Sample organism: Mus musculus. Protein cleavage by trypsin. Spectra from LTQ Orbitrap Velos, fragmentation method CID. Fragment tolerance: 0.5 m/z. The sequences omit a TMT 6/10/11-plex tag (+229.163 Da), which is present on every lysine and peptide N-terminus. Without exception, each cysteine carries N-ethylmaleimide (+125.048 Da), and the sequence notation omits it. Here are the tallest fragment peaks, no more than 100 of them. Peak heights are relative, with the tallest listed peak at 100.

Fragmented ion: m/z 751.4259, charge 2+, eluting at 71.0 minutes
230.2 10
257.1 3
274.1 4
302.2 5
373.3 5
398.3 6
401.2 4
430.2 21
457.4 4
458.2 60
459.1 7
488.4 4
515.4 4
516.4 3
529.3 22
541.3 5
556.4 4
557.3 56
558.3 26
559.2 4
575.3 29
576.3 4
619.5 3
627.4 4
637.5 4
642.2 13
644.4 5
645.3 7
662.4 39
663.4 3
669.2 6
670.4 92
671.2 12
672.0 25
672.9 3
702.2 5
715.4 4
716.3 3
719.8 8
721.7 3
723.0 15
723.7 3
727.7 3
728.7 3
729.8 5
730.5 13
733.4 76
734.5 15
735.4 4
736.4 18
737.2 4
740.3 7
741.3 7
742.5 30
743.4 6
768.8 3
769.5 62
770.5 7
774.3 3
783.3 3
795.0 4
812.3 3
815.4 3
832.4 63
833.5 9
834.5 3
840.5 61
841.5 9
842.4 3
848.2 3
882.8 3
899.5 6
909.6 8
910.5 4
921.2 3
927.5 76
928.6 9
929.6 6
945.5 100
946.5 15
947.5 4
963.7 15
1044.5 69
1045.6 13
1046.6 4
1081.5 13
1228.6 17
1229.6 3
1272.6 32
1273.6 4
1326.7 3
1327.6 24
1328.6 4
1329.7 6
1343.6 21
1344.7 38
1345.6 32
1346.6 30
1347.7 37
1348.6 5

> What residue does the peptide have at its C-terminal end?
Arginine, i.e. R.

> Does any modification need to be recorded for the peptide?
None to report.

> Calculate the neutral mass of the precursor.
1500.837 Da, where the mass equals 2 times (m/z − 1.00728).

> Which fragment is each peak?
y2 (274.1), y5 (575.3), y6 (662.4), y7 (733.4), y8 (832.4), y9 (945.5), y10 (1044.5), b1 (458.2), b2 (557.3), b3 (670.4), b4 (769.5), b5 (840.5), b6 (927.5), b8 (1081.5), b9 (1228.6), b10 (1327.6), y2-NH3 (257.1), y6-H2O (644.4), y6-NH3 (645.3), y7-H2O (715.4), y8-NH3 (815.4), b6-H2O (909.6), a1 (430.2), a2 (529.3), a3 (642.2), a6 (899.5), parent-H2O++ (742.5), b1 iso1 (459.1), y5 iso1 (576.3), y6 iso1 (663.4), b3 iso1 (671.2), y7 iso1 (734.5), b4 iso1 (770.5), y8 iso1 (833.5), b5 iso1 (841.5), b6-H2O iso1 (910.5), b6 iso1 (928.6), y9 iso1 (946.5), y10 iso1 (1045.6), b9 iso1 (1229.6), b10 iso1 (1328.6)

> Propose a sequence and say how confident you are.
* CVLVASPGFVR [0.99]

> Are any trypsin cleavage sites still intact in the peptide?
There are none.